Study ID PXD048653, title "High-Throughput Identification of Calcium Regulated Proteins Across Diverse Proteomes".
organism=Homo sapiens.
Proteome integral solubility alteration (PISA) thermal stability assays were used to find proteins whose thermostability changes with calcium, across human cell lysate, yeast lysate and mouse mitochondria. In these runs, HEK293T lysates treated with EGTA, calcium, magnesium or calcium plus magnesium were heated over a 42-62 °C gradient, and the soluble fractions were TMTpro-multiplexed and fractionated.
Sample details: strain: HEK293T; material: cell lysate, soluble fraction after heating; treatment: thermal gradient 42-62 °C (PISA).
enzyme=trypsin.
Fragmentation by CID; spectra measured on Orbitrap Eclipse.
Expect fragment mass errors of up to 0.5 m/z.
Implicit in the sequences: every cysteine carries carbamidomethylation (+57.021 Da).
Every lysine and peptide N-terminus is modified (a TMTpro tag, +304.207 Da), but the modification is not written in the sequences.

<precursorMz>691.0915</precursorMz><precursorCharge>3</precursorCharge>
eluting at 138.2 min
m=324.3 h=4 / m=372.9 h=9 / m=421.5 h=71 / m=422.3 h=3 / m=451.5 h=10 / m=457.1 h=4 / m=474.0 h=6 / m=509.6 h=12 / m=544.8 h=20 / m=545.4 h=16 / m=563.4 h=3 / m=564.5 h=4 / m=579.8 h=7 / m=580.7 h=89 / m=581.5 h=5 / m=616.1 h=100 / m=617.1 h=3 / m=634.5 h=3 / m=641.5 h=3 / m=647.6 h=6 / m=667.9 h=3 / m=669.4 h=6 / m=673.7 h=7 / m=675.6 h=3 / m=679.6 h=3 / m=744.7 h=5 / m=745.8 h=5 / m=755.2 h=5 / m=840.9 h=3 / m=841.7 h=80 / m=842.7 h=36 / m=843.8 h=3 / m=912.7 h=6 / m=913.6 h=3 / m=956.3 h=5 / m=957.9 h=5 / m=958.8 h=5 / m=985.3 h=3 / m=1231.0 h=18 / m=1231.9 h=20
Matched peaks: b11²⁺ 616.1 | b10²⁺ 580.7 | y5 841.7 | y5²⁺ 421.5 | y5 13C 842.7 | b9²⁺ 544.8 | b11 1231.0 | b8²⁺ 509.6 | y1 451.5 | y4²⁺ or b5²⁺ 372.9 | b4 673.7 | y3 647.6 | y6 912.7 | y6²⁺ 457.1 | y6 13C 913.6
Proposed peptide: VGVLAMAAAAAPPPVK 99%
PTMs: only the fixed ones; Mass error: +0.3 ppm; Intensity explained: 78%